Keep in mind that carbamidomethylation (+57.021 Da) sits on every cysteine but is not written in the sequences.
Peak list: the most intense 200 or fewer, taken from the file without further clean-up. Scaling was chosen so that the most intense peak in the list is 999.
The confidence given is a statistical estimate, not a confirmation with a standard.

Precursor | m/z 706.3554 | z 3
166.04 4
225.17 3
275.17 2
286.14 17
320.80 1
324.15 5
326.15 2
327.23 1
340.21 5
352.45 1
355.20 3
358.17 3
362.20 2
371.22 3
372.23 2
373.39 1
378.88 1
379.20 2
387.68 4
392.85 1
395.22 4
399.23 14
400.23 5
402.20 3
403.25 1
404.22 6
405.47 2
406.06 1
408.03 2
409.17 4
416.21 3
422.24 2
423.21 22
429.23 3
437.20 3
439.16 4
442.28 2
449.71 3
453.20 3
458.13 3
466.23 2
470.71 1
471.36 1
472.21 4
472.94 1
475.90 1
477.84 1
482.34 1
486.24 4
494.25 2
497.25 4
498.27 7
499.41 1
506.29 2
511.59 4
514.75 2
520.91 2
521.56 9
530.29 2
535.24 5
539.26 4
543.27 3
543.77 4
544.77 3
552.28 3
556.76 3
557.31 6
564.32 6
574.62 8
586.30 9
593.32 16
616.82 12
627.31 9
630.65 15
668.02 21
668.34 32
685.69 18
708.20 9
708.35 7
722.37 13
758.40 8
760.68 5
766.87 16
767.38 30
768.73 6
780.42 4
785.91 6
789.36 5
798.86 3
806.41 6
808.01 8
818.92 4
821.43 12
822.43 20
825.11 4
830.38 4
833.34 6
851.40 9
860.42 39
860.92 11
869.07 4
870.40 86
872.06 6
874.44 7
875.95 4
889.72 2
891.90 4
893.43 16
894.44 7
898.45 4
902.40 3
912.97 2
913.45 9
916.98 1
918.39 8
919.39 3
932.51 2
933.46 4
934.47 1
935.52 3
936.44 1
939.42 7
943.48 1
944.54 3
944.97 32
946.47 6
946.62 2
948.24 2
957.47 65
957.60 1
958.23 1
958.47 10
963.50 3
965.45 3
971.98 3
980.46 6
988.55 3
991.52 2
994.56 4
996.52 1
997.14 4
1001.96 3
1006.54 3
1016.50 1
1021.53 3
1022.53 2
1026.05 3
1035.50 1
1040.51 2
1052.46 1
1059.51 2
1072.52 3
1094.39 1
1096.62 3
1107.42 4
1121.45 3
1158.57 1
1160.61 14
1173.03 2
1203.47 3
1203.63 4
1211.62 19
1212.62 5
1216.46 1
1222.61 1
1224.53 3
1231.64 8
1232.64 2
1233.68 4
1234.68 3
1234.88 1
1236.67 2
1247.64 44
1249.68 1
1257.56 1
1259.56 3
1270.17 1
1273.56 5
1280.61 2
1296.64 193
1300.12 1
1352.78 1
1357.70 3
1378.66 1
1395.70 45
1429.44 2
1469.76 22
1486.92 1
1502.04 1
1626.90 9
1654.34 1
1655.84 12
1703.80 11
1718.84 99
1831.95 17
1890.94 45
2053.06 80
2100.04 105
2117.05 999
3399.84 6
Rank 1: DLGIWHVPNKSPM[+15.9949]QHWR
Reliability: very high
Mods: oxidation on M13; Formula: C96H141N29O24S; Calculated mass: 2116.0425 Da; Precursor mass error: +0.9 ppm; Explained intensity: 61%; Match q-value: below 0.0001; Measured neutral mass: 2116.044 Da; Order not shown by the fragments: P8-N9, P12-Q14, H15-W16
Explained peaks:
b3	286.14
b4	399.23
b4 isotope	400.23
int WHV	423.21
y7-NH3 2+	470.71
int GIWH	494.25
y3	498.27
y8 2+	543.27
y16 3+	668.02
b6	722.37
y12 2+	766.87
b7	821.43
y13-NH3 2+	851.40
y6	870.40
y15-NH3 2+	936.44
y7-H2O	939.42
y15 2+	944.97
b16 2+	971.98
y8-CH4SO	1021.53
y8-CH4SO isotope	1022.53
b10	1160.61
y10-CH4SO	1232.64
b11	1247.64
y10	1296.64
y11-NH3	1378.66
y11	1395.70
y13	1718.84
y14	1831.95
p	2117.05

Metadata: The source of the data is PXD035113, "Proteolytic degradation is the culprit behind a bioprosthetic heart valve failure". Organism(s): Homo sapiens. Digest: trypsin. Instrument for these spectra: maXis.